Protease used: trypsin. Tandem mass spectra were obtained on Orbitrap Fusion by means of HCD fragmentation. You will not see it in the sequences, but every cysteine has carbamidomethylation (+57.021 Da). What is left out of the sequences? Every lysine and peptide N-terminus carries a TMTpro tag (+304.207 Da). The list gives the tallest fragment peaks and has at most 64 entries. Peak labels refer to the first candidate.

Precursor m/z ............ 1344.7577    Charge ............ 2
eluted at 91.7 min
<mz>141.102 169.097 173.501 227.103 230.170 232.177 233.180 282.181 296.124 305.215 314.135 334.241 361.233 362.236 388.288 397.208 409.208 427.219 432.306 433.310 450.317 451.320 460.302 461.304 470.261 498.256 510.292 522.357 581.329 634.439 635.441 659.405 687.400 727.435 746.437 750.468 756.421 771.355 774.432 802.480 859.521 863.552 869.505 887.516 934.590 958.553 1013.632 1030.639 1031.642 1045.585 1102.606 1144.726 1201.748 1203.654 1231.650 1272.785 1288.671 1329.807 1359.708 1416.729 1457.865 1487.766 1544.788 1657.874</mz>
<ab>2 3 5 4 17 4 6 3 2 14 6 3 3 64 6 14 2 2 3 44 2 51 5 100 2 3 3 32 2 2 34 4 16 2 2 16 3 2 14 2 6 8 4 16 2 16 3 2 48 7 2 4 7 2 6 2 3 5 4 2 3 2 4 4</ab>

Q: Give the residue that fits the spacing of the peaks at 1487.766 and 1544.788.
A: Difference 57.022, in line with glycine (G) (residue mass 57.021).

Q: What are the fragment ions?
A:
461.30 → b2
362.24 → b1
451.32 → y1
1031.64 → y7
433.31 → a2
635.44 → y3
522.36 → y2
750.47 → y4
687.40 → b4
958.55 → b7
887.52 → b6
774.43 → b5
397.21 → int PALD
305.22 → cleaved tag
863.55 → y5
1201.75 → y9
1045.59 → b8
314.14 → int PES
859.52 → a6
1231.65 → b10
1329.81 → y11
227.10 → int PE
1544.79 → b15
659.41 → a4
869.51 → b6-H2O
1359.71 → b12
1144.73 → y8
1657.87 → b16
510.29 → int PALDL
756.42 → b5-H2O
1288.67 → b11
1457.87 → y13
169.10 → int PA
282.18 → int LPA
498.26 → int PESLA
1013.63 → y7-H2O
334.24 → a1
746.44 → a5
934.59 → y6
1272.79 → y10
1102.61 → b9
1487.77 → b14
1416.73 → b13
427.22 → int PESL
296.12 → int PES-H2O
581.33 → int PALDLA
1203.65 → a10
141.10 → int PA-CO

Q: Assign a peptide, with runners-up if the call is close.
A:
- GVPESLASGEGAGAGLPALDLAK (confidence 99%)

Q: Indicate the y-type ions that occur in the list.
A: y1, y2, y3, y4, y5, y6, y7, y8, y9, y10, y11 and y13.